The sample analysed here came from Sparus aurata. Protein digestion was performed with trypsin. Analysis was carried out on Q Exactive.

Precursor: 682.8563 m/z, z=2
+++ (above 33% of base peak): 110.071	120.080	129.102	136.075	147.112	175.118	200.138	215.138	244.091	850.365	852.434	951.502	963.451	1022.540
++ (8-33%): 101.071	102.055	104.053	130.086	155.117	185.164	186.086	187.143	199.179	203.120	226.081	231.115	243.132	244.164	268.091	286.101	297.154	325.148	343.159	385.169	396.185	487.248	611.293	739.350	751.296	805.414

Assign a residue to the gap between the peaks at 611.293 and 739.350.
Measured gap 128.057 versus residue mass 128.059: a match to glutamine (Q).

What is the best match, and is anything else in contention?
ENVAVLQAFMSR [high, 99%]

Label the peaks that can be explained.
imm Q 101.071
a1 102.055
imm M 104.053
imm F 120.080
y1 175.118
b2-H2O 226.081
b2 244.091
b3-H2O 325.148
b3 343.159
b4-H2O 396.185
y5 611.293
y6 739.350
y7 852.434
y8 951.502
y9 1022.540

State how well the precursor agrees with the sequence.
The calculated m/z equals 682.8532; accordingly, the error equals +4.6 ppm.